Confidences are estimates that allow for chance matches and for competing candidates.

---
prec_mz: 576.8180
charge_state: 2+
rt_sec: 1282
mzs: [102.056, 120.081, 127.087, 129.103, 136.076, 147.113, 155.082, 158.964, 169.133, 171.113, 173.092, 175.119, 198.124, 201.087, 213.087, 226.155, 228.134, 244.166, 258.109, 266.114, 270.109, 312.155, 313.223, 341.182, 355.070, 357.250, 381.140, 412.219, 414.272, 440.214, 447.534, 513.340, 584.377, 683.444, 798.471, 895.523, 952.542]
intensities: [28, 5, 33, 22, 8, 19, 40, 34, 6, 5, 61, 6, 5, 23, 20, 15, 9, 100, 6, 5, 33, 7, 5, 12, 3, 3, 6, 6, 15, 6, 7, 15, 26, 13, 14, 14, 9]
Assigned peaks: y1 at 147.113, y2 at 244.166, y3 at 357.250, y4 at 414.272, y5 at 513.340, y6 at 584.377, y7 at 683.444, y8 at 798.471, y9 at 895.523, y10 at 952.542, b2 at 201.087, b3 at 258.109, y1-H2O at 129.103, y2-H2O at 226.155, a2 at 173.092, int GP-CO at 127.087, int GP at 155.082, int VA at 171.113, int PD at 213.087, int AVG at 228.134, int GPD at 270.109, int PDV at 312.155, imm(E) at 102.056
Assignment: AEGPDVAVGLPK
Match confidence: 99%
Alternative assignments: none found
Molecular formula: C51H85N13O17; Precursor error: +2.4 ppm; Bonds covered: 10 of 11; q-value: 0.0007; Organism: Equus caballus; Order not fixed by the main ion series: A1-E2

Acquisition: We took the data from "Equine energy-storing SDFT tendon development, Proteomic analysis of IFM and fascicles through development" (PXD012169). organism=Equus caballus. The sample: material: superficial digital flexor tendon interfascicular matrix. Enzyme used for proteolysis: trypsin. Measurements were performed with Q Exactive as the instrument.